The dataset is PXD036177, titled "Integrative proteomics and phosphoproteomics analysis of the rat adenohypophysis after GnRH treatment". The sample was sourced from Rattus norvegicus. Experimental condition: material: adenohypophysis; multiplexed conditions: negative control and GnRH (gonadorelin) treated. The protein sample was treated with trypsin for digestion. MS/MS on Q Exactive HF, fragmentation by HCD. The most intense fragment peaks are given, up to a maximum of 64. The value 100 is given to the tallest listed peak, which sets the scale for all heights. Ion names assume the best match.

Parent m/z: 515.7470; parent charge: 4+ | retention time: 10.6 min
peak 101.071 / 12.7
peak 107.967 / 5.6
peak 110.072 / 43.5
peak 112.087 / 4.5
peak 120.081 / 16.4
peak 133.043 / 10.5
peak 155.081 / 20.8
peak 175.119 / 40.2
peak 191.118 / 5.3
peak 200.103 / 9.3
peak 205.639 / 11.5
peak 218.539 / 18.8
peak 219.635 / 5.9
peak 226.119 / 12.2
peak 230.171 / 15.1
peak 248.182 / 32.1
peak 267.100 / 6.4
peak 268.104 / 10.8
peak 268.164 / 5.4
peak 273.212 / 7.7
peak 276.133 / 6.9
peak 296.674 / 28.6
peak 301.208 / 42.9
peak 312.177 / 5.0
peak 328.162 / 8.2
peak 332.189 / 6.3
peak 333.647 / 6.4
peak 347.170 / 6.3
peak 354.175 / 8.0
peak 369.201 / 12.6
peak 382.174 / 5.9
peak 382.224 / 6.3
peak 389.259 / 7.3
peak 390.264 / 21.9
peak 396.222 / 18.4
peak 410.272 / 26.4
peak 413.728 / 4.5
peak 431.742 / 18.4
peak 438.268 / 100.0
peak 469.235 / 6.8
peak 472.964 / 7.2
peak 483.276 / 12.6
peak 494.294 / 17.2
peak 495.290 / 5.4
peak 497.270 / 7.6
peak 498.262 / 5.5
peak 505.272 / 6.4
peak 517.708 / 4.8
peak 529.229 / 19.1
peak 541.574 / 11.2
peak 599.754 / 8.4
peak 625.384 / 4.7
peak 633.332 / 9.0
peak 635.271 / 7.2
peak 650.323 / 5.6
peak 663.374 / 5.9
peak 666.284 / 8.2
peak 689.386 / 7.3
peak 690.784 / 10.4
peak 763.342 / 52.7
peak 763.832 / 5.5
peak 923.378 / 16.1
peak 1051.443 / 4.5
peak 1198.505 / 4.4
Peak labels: {"101.071": "imm. Q", "110.072": "imm. H", "112.087": "imm. R-NH3", "120.081": "imm. F", "133.043": "imm. C(cam)", "155.081": "PG internal", "175.119": "y1", "200.103": "AQ internal", "219.635": "b2(2+)", "226.119": "PGA internal", "230.171": "whole tag", "268.164": "b3(2+)", "273.212": "a1", "276.133": "FQ internal", "296.674": "b4(2+)", "301.208": "b1", "312.177": "y2", "328.162": "GAQA internal", "332.189": "b5(2+)", "333.647": "y5(2+)", "347.170": "QAF internal", "354.175": "PGAQ internal", "369.201": "y3", "382.174": "y6(2+)", "396.222": "b6(2+)", "410.272": "a2", "431.742": "b7(2+)", "438.268": "b2", "505.272": "b8(2+)", "517.708": "y8-NH3(2+)", "529.229": "y4", "541.574": "y14(3+)", "599.754": "y9(2+)", "635.271": "y10(2+)", "663.374": "b5", "666.284": "y5", "690.784": "y11-NH3(2+)", "763.342": "y6", "923.378": "y7", "1051.443": "y8", "1198.505": "y9"}
Peptide: [TMT6plex]-AHPGAQAFQC[Carbamidomethyl]PHC[Carbamidomethyl]GHR
Assignment confidence: firm, 99%
Modifications: a TMT 6/10/11-plex tag on the N-terminus, carbamidomethylation on C10 and carbamidomethylation on C13 | Chemical formula: C84[13C]4H131N30[15N]O23S2 | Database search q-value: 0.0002 | Protein: Zinc finger protein 219 (Zfp219, A6KEF7) | Protein positions: 82-97 | Organism: Rattus norvegicus | Neutral mass: 2058.959 Da